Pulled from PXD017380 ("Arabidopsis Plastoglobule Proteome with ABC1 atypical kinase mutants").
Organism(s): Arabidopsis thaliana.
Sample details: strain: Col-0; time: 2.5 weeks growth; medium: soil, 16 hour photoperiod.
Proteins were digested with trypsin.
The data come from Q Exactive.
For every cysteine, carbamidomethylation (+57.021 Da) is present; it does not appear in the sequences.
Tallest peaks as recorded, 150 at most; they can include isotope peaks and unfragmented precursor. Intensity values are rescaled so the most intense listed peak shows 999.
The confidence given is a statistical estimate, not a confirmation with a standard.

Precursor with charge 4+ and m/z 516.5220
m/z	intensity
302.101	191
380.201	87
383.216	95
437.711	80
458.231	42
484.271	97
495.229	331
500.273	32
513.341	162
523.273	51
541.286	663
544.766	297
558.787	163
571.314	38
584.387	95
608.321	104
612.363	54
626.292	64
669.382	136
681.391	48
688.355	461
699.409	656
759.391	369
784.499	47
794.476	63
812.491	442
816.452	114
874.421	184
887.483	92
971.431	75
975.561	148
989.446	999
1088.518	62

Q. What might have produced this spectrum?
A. KLASLADLYVN[+0.9840]DAFGTAHR 99%

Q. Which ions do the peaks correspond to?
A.
  383.216 y3 +AHR
  484.271 y4 +T
  541.286 y5 +G
  688.355 y6 +F
  759.391 y7 +A
  380.201 y7 2+
  874.421 y8 +D
  437.711 y8 2+
  989.446 y9 +N[+0.9840]
  495.229 y9 2+
  1088.518 y10 +V
  544.766 y10 2+
  626.292 y11 2+ +Y
  513.341 b5
  584.387 b6 +A
  699.409 b7 +D
  812.491 b8 +L
  975.561 b9 +Y
  523.273 y5-H2O
  971.431 y9-H2O
  681.391 b7-H2O
  794.476 b8-H2O
  784.499 a8
  302.101 internal N[+0.9840]DA

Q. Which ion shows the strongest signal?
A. For m/z 989.446, the assignment is y9: the last 9 residues (NDAFGTAHR), charge 1+.